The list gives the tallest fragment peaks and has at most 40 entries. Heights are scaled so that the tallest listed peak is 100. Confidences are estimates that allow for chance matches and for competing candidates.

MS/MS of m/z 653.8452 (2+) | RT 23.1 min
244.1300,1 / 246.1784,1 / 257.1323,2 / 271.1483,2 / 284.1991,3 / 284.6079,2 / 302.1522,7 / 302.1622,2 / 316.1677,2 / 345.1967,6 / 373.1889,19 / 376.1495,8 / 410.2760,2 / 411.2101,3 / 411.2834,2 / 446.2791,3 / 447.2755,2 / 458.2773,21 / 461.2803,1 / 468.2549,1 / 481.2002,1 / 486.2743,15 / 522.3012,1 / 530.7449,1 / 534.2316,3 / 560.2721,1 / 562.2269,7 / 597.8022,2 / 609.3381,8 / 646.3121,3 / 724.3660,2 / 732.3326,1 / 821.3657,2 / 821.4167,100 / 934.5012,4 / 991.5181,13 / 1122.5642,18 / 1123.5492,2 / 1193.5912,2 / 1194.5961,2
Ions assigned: 446.2791 y3 +WIK, 609.3381 y4 +Y, 724.3660 y5 +D, 821.4167 y6 +P, 411.2101 y6^2, 934.5012 y7 +I, 991.5181 y8 +G, 1122.5642 y9 +M, 1193.5912 y10 +A, 316.1677 b3 +LAM, 373.1889 b4 +G, 486.2743 b5 +I, 345.1967 a4, 458.2773 a5, 302.1522 int. MGI, 376.1495 int. PDY, 562.2269 int. PDYW, 1194.5961 y10+i
Leading candidate: LAMGIPDYWIK (near certain)
Formula: C63H95N13O15S; Monoisotopic mass: 1305.6791 Da; Matched intensity: 86%; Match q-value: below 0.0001; Source protein: 1,4-alpha-glucan branching enzyme (Amuc_1751, B2UML3); Protein positions: 409-419; Protein's organism: Akkermansia muciniphila; Order taken from the database: W9-K11

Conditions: Sample: Akkermansia muciniphila ATCC BAA-835. Experimental condition: strain: ATCC BAA-835; treatment: monoculture; medium: BHI base medium; material: cell pellet; time: 24 h. Protease used: trypsin. What were the spectra measured on? timsTOF Pro.